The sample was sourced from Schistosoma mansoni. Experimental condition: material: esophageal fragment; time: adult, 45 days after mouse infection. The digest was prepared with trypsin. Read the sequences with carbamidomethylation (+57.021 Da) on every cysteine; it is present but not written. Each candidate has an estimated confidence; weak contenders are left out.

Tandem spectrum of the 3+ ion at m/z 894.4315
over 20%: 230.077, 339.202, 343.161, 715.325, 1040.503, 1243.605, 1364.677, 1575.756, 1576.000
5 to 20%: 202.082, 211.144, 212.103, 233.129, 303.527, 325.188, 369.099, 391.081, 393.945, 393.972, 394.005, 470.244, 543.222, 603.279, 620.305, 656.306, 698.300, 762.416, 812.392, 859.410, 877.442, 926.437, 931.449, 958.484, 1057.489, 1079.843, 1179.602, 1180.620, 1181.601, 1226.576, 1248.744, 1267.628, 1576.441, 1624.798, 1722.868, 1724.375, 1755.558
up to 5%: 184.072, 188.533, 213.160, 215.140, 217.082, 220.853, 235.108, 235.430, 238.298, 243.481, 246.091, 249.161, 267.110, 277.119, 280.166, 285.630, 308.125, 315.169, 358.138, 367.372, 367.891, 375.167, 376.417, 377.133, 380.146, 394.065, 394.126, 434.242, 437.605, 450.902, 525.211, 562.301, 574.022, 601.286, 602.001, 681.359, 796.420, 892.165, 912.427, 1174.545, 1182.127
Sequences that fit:
#1 NDIPLQMMNPYPNLYDSLQTWK - 99%
Modifications: none
Elemental formula: C121H181N29O36S2
Calculated mass: 2680.2665 Da
Explained intensity: 50%
Bond coverage: 12 of 21
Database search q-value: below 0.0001
Precursor neutral mass: 2680.273 Da
Peak assignments:
202.08 a2
230.08 b2
315.17 a3
325.19 internal PNL
339.20 internal PLQ
343.16 b3
375.17 internal NPY
377.13 internal MMN
434.24 y3
470.24 internal PLQM
562.30 y4
601.29 internal PLQMM
603.28 internal PNLYD
681.36 b6
715.33 internal PLQMMN
762.42 y6
812.39 b7
877.44 y7
926.44 y15-18^2+
1040.50 y8
1057.49 b9
1267.63 y10
1364.68 y11
1624.80 y13
Likely interfering peptide: EFHEIVNGPLSEYLLNSFEIGDIVGNHASM[+15.9949]VK, charge 4, m/z 894.44; its peaks: b2 277.12, b4 543.22, b5 656.31, y8 859.41, y12 1243.61